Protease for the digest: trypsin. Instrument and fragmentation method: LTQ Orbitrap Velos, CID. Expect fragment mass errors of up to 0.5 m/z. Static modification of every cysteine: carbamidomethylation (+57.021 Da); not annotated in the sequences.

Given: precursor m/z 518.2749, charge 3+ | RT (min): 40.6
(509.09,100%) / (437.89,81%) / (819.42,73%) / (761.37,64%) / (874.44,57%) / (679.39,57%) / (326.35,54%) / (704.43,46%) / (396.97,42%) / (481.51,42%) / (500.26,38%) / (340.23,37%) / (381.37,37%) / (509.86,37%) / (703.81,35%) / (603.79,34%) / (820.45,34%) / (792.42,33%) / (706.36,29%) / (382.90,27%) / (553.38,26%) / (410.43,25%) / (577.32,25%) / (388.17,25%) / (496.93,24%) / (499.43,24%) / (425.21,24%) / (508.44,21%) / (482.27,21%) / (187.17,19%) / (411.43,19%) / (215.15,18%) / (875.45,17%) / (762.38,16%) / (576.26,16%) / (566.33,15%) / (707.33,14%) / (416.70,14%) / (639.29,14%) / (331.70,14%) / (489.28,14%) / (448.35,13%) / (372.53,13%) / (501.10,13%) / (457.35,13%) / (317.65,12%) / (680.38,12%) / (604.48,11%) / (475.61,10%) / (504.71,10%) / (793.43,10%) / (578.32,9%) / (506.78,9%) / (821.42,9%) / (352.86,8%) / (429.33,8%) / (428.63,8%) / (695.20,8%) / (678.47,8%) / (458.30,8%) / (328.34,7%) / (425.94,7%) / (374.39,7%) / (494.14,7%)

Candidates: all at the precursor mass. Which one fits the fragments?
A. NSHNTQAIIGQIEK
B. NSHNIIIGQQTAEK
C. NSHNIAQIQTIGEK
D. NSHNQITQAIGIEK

Candidate B.

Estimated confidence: 0.99
Peaks accounted for: 437.89 [y8 2+] | 761.37 [y7] | 874.44 [y8] | 679.39 [b6] | 704.43 [y6] | 396.97 [b7 2+] | 340.23 [b6 2+] | 381.37 [y7 2+] | 703.81 [b13 2+] | 603.79 [b11 2+] | 792.42 [b7] | 553.38 [b10 2+] | 425.21 [b8 2+ or a4] | 875.45 [y8 13C] | 762.38 [y7 13C] | 576.26 [y5] | 566.33 [b5] | 639.29 [b12 2+] | 489.28 [b9 2+] | 448.35 [y4] | 680.38 [b6 13C] | 793.43 [b7 13C] | 352.86 [y6 2+] | 494.14 [y9 2+]